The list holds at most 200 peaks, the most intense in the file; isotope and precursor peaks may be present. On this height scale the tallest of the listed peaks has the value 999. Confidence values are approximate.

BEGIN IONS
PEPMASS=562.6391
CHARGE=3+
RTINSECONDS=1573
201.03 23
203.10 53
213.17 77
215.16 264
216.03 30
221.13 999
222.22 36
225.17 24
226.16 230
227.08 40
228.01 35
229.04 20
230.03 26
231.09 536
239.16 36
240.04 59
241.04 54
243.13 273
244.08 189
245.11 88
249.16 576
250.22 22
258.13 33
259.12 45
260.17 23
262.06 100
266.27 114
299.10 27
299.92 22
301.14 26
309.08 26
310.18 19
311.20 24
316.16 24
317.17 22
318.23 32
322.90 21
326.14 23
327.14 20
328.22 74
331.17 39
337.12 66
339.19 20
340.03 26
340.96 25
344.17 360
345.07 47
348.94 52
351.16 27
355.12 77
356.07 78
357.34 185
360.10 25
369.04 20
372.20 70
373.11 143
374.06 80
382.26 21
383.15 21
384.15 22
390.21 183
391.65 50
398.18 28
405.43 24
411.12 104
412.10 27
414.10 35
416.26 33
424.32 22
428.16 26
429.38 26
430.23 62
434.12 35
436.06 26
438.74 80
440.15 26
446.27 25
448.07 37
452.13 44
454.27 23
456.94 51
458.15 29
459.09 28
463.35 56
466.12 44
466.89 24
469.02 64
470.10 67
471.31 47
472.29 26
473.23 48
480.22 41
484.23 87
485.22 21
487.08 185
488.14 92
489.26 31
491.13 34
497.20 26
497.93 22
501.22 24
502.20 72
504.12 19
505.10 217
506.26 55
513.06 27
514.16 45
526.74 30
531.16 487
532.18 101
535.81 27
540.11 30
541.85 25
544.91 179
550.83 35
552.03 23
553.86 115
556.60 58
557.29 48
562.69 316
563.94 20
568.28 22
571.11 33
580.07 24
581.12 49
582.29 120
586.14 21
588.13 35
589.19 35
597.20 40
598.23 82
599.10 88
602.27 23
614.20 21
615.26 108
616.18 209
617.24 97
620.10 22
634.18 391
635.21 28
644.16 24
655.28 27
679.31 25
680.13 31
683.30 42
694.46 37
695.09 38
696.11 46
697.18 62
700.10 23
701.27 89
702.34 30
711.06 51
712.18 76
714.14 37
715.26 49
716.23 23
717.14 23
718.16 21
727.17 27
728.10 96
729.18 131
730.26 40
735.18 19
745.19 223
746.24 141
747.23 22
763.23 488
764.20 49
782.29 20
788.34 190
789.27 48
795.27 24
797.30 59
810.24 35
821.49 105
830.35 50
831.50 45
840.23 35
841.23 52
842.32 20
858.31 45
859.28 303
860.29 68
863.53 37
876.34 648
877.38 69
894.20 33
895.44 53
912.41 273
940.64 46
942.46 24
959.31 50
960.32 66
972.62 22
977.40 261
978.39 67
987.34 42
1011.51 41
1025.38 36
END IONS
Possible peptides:
1) QKAEEQIASGIPMKR (prob. 90%)
Calculated monoisotopic mass: 1684.8930 Da
Error: +1.4 ppm
Matched intensity: 12%
Cleavages seen: 8 of 14
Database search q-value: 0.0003
Organism: Bacillus subtilis
Order not fixed by the main ion series: Q1-E4, G10-I11, M13-R15
Fragment ions: y3 at 434.12, y4 at 531.16, y4^2+ at 266.27, y6 at 701.27, y7 at 788.34, y8 at 859.28, y9^2+ at 487.08, y11^2+ at 615.26, b5 at 586.14, b9-H2O^2+ at 484.23, y4 iso1 at 532.18, y6 iso1 at 702.34, y7 iso1 at 789.27, y8 iso1 at 860.29

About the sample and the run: The specimen is from Bacillus subtilis subsp. subtilis NCIB 3610 = ATCC 6051 = DSM 10. Experimental condition: strain: NCIB 3610; material: pellicle biofilm cells; time: 28 h. Cleavage enzyme: trypsin. Method used for fragmentation: HCD. Fragment m/z values are accurate only to about 0.5.